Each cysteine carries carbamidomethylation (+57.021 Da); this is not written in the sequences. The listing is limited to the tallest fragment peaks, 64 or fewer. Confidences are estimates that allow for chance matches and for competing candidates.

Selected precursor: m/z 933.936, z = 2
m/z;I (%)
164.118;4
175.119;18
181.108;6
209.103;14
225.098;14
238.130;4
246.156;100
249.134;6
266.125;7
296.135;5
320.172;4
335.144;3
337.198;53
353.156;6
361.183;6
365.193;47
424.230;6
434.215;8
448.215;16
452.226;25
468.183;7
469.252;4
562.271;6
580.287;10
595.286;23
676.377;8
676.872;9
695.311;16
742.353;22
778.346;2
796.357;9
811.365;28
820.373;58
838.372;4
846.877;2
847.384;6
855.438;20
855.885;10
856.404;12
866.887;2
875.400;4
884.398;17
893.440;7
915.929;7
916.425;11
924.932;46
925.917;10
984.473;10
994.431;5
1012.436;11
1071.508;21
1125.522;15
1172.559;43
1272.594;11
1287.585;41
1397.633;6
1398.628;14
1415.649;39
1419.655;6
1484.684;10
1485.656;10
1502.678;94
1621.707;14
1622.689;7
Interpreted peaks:
| m/z | ion |
|---|---|
| 175.119 | y1 |
| 246.156 | y2 |
| 361.183 | y3 |
| 448.215 | y4 |
| 595.286 | y5 |
| 742.353 | y6 |
| 855.438 | y7 |
| 984.473 | y8 |
| 1071.508 | y9 |
| 1172.559 | y10 |
| 1287.585 | y11 |
| 1415.649 | y12 |
| 1502.678 | y13 |
| 820.373 | y14^2 |
| 855.885 | y15^2 |
| 884.398 | y16^2 |
| 365.193 | b4 |
| 452.226 | b5 |
| 580.287 | b6 |
| 695.311 | b7 |
| 796.357 | b8 |
| 1012.436 | b10 |
| 1125.522 | b11 |
| 1272.594 | b12 |
| 1419.655 | b13 |
| 1621.707 | b15 |
| 811.365 | b15^2 |
| 846.877 | b16^2 |
| 1397.633 | y12-18 |
| 1398.628 | y12-17 |
| 1484.684 | y13-18 |
| 1485.656 | y13-17 |
| 1622.689 | y14-17 |
| 847.384 | y15-17^2 |
| 875.400 | y16-18^2 |
| 434.215 | b5-18 |
| 562.271 | b6-18 |
| 778.346 | b8-18 |
| 994.431 | b10-18 |
| 838.372 | b16-17^2 |
| 337.198 | a4 |
| 424.230 | a5 |
| 924.932 | parent-18^2 |
| 181.108 | internal AH-28 |
| 209.103 | internal AH |
| 225.098 | internal HS |
| 266.125 | internal GAH |
| 296.135 | internal AHS |
| 335.144 | internal HSQ-18 |
| 353.156 | internal HSQ |
| 468.183 | internal HSQD |
Interpretation: VGAHSQDTSELFFSDAR
Assignment confidence: 0.99
PTMs: none | Molecular formula: C80H119N23O29 | Calculated mass: 1865.8544 Da | Bond coverage: 16 of 16 | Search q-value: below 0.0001 | Protein match: Acyl-CoA dehydrogenase, long-chain specific (LCAD) (FRAAL2362, Q0RN78) | Organism: Frankia alni

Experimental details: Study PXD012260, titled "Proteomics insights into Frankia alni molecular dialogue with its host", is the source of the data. Origin (species): Frankia alni ACN14a. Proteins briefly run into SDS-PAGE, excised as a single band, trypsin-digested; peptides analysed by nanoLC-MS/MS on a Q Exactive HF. Recorded for this sample: strain: ACN14a. The protease here was trypsin.